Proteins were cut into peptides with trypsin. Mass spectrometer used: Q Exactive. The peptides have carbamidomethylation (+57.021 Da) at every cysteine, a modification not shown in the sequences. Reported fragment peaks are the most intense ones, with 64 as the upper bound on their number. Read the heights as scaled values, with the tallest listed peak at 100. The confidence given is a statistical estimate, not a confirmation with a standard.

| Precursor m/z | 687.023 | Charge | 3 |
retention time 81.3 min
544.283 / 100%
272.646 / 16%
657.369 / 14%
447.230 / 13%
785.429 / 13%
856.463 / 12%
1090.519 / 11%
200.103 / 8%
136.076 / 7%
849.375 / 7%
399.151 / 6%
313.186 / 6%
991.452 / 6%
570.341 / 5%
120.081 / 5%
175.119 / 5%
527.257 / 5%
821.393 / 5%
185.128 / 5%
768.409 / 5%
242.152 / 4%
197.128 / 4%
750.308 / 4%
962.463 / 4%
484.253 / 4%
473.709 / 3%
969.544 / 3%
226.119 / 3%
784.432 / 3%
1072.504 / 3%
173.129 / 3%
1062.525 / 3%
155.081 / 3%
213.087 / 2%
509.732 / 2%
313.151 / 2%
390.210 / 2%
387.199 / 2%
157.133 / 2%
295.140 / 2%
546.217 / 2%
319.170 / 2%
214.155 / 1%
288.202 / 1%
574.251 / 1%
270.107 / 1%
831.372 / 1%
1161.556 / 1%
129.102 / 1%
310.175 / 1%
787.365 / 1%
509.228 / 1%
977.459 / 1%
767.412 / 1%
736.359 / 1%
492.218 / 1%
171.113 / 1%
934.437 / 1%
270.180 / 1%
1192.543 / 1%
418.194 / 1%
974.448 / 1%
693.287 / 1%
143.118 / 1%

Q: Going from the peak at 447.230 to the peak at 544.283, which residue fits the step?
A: The gap is 97.053, which matches proline (P), residue mass 97.053.

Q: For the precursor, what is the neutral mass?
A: Mass (neutral) 2058.047 Da, computed as (m/z − 1.00728) × 3.

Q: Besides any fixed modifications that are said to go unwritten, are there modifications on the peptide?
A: No modifications to list.

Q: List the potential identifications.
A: AGLPDGEFFGVIAQLPGASGR
ID confidence: 99%
Also possible: none in contention

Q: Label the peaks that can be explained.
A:
| m/z | ion |
|---|---|
| 120.081 | immonium F |
| 143.118 | int(GL-CO) |
| 155.081 | int(PG) |
| 157.133 | int(IA-CO) |
| 171.113 | int(GL) |
| 175.119 | y1 |
| 185.128 | int(IA) |
| 200.103 | int(AQ) |
| 213.087 | int(PD) |
| 214.155 | a3 |
| 226.119 | int(PGA) |
| 242.152 | b3 |
| 270.107 | int(PDG) |
| 270.180 | int(GVI) |
| 272.646 | y6^2 |
| 295.140 | int(FF) |
| 313.151 | int(PGAS) |
| 313.186 | int(IAQ) |
| 319.170 | y3 |
| 390.210 | y4 |
| 399.151 | int(PDGE) |
| 447.230 | y5 |
| 527.257 | y6-NH3 |
| 544.283 | y6 |
| 546.217 | int(PDGEF) |
| 657.369 | y7 |
| 693.287 | int(PDGEFF) |
| 767.412 | y8-H2O |
| 785.429 | y8 |
| 787.365 | b8 |
| 856.463 | y9 |
| 934.437 | b9 |
| 969.544 | y10 |
| 991.452 | b10 |
| 1062.525 | a11 |
| 1072.504 | b11-H2O |
| 1090.519 | b11 |

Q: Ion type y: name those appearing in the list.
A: y1, y3, y4, y5, y6, y7, y8, y9 and y10.

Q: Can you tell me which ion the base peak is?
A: The ion y6 accounts for m/z 544.283: the last 6 residues (PGASGR), charge 1+.